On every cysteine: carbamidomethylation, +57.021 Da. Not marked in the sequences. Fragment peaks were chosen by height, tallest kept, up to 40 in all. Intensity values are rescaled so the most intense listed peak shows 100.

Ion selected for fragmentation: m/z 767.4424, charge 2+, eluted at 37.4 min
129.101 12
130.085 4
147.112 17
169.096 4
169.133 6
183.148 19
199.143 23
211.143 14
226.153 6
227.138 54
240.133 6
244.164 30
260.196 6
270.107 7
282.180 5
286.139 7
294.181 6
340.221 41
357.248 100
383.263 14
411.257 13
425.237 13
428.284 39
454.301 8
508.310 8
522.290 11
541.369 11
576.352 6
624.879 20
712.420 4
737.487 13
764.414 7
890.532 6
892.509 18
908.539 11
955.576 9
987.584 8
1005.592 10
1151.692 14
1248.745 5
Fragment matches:
ion	m/z
y1 +K	147.112
y2 +P	244.164
y3 +L	357.248
y8	955.576
y10 +PV	1151.692
y10++	576.352
y11 +P	1248.745
y11++	624.879
b3 +GDL	286.139
y1-H2O	129.101
y1-NH3	130.085
y2-H2O	226.153
y2-NH3	227.138
y3-NH3	340.221
int. LP-CO	183.148
int. LP	211.143
int. PPV	294.181
int. PVLD	425.237
int. PPVLD	522.290
Call: GDLPPVLDIEKLPK
Conf.: 90%
Modifications: none | Theoretical neutral mass: 1532.8814 Da | From protein: Lysozyme-like protein Glycoside hydrolase family 25 (Fjoh_0286, A5FN92) | Species: Flavobacterium johnsoniae | Neutral mass: 1532.870 Da

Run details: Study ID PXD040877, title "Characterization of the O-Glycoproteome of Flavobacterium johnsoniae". Sample: Flavobacterium johnsoniae UW101. Sample details: strain: UW101; material: soluble fraction; extract: SDS-PAGE gel bands, trypsin digest. The protein sample was treated with trypsin for digestion. Analysis was carried out on Orbitrap Fusion Lumos.